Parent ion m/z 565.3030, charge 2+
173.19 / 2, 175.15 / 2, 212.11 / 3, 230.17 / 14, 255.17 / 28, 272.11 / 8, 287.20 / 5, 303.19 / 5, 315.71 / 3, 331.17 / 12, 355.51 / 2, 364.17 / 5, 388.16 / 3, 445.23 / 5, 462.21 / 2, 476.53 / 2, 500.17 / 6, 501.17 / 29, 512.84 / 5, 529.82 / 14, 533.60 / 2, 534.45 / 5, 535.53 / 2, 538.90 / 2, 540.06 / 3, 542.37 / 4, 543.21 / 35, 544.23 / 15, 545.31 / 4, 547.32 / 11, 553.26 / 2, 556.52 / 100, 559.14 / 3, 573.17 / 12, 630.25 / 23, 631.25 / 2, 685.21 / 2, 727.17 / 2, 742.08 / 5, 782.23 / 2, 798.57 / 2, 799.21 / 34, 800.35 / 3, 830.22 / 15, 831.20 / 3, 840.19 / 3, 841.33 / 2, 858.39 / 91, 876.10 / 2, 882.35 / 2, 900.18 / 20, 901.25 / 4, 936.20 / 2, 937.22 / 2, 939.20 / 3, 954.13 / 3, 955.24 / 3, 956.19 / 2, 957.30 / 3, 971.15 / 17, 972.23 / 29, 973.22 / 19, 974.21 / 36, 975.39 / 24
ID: (tmt)-TGGQGPMPR
Probability: 99%
Modified residues: a TMT 6/10/11-plex tag on the N-terminus | Formula: C44[13C]4H81N14[15N]O14S | Monoisotopic mass: 1128.5913 Da | Mass error: +0.2 ppm | Backbone bonds with an ion: 8 of 8 | Precursor neutral mass: 1128.591 Da | Termini: one end was not made by the enzyme | Stretches of unproven order: none
Fragment ions:
y1 175.15
y2 272.11
y4 500.17
y8 799.21
b1 331.17
b2 388.16
b3 445.23
b4 573.17
b5 630.25
b6 727.17
b7 858.39
a1 303.19
parent-H2O²⁺ 556.52
b5 M+1 631.25
y8 M+1 800.35

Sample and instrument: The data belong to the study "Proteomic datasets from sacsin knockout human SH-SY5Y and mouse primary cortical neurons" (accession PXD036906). Species sampled: Mus musculus. Digestion protease: trypsin. Fragmentation used: CID. Fragment tolerance: 0.5 m/z.